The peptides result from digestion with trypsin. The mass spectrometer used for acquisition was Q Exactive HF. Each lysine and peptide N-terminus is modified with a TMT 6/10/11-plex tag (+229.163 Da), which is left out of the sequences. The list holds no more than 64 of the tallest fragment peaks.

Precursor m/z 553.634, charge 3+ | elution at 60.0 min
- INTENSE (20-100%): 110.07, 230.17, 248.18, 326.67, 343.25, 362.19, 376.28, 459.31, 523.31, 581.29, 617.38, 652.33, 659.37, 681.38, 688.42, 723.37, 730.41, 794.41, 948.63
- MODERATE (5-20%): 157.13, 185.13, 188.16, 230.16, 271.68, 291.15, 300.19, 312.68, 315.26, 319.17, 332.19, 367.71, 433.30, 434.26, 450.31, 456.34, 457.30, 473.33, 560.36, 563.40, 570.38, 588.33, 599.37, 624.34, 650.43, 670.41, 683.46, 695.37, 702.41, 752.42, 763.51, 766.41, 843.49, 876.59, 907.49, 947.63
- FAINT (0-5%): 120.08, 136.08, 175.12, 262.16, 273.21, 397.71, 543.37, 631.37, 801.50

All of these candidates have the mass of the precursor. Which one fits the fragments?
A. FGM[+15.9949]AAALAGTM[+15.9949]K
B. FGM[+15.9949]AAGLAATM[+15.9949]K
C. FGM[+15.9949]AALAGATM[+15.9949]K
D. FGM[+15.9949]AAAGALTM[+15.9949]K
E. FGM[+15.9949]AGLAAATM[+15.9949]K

The answer is A. How many b and y ions does each candidate match? 12 for A, 8 for B, 10 for C, 9 for D and 7 for E.

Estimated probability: 99%
Fragment assignments: 376.28 is y1 | 523.31 is y2 | 262.16 is y2++ | 312.68 is y3++ | 681.38 is y4 | 752.42 is y5 | 434.26 is b2 | 581.29 is b3 | 652.33 is b4 | 723.37 is b5 | 794.41 is b6 | 907.49 is b7 | 459.31 is y2-CH4SO | 230.16 is y2-CH4SO++ | 560.36 is y3-CH4SO | 617.38 is y4-CH4SO | 332.19 is y4-H2O++ | 688.42 is y5-CH4SO | 367.71 is y5-H2O++ | 801.50 is y6-CH4SO | 588.33 is b4-CH4SO | 659.37 is b5-CH4SO | 730.41 is b6-CH4SO | 843.49 is b7-CH4SO | 624.34 is a4 | 695.37 is a5 | 766.41 is a6 | 120.08 is immonium F | 230.17 is cleaved tag